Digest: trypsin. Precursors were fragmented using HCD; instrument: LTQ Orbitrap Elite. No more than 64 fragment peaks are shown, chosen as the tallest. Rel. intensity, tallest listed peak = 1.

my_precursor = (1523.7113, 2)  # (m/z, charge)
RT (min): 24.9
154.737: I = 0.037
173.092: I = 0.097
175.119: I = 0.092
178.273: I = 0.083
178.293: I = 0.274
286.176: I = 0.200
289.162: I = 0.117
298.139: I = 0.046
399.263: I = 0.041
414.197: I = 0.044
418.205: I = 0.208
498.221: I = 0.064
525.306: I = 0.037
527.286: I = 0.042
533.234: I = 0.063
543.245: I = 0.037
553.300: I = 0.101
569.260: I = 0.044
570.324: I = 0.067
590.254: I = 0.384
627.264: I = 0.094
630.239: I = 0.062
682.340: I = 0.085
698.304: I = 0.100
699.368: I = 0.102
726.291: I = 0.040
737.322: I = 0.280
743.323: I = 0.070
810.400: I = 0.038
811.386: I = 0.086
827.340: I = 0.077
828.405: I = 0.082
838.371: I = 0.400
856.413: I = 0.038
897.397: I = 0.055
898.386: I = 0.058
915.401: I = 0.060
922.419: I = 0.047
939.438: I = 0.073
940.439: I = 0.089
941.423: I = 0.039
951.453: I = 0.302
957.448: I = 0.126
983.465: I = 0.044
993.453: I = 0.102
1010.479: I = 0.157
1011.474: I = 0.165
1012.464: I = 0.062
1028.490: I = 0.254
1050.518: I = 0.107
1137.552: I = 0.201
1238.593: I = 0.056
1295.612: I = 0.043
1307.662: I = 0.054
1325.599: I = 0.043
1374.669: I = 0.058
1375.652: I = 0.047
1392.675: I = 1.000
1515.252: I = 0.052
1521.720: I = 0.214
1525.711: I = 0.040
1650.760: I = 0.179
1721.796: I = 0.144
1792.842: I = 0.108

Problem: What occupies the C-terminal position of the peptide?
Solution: Arginine, i.e. R.

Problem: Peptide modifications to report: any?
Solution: No reportable modification.

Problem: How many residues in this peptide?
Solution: It contains 29 residues.

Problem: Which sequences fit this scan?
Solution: TALLGNEEEAPEAAEEPGTSVLTFGDENR
Certainty: firm, 99%

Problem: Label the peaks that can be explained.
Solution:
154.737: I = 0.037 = n/a
173.092: I = 0.097 = b2+
175.119: I = 0.092 = y1+
178.273: I = 0.083 = n/a
178.293: I = 0.274 = n/a
286.176: I = 0.200 = b3+
289.162: I = 0.117 = y2+
298.139: I = 0.046 = int. EAP
399.263: I = 0.041 = b4+
414.197: I = 0.044 = int. LGNE
418.205: I = 0.208 = y3+
498.221: I = 0.064 = int. PEAAE
525.306: I = 0.037 = n/a
527.286: I = 0.042 = n/a
533.234: I = 0.063 = y4+
543.245: I = 0.037 = n/a
553.300: I = 0.101 = b6-NH3+
569.260: I = 0.044 = n/a
570.324: I = 0.067 = b6+
590.254: I = 0.384 = y5+
627.264: I = 0.094 = int. PEAAEE
630.239: I = 0.062 = n/a
682.340: I = 0.085 = b7-NH3+
698.304: I = 0.100 = n/a
699.368: I = 0.102 = b7+
726.291: I = 0.040 = n/a
737.322: I = 0.280 = y6+
743.323: I = 0.070 = n/a
810.400: I = 0.038 = b8-H2O+
811.386: I = 0.086 = b8-NH3+
827.340: I = 0.077 = n/a
828.405: I = 0.082 = b8+
838.371: I = 0.400 = y7+
856.413: I = 0.038 = n/a
897.397: I = 0.055 = n/a
898.386: I = 0.058 = n/a
915.401: I = 0.060 = n/a
922.419: I = 0.047 = n/a
939.438: I = 0.073 = b9-H2O+
940.439: I = 0.089 = n/a
941.423: I = 0.039 = n/a
951.453: I = 0.302 = y8+
957.448: I = 0.126 = b9+
983.465: I = 0.044 = n/a
993.453: I = 0.102 = n/a
1010.479: I = 0.157 = b10-H2O+
1011.474: I = 0.165 = b10-NH3+
1012.464: I = 0.062 = n/a
1028.490: I = 0.254 = b10+
1050.518: I = 0.107 = y9+
1137.552: I = 0.201 = y10+
1238.593: I = 0.056 = y11+
1295.612: I = 0.043 = y12+
1307.662: I = 0.054 = n/a
1325.599: I = 0.043 = n/a
1374.669: I = 0.058 = y13-H2O+
1375.652: I = 0.047 = y13-NH3+
1392.675: I = 1.000 = y13+
1515.252: I = 0.052 = n/a
1521.720: I = 0.214 = y14+
1525.711: I = 0.040 = b15+
1650.760: I = 0.179 = y15+
1721.796: I = 0.144 = y16+
1792.842: I = 0.108 = y17+

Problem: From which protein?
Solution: Scm polycomb group protein like 2 (Scml2, B1AVB5), residues 238 to 266.

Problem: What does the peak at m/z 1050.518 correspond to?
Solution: m/z 1050.518: y9+, the last 9 residues (VLTFGDENR), charge 1+.

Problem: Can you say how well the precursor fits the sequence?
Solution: With a calculated m/z of 1523.7098, the error comes to +1.0 ppm.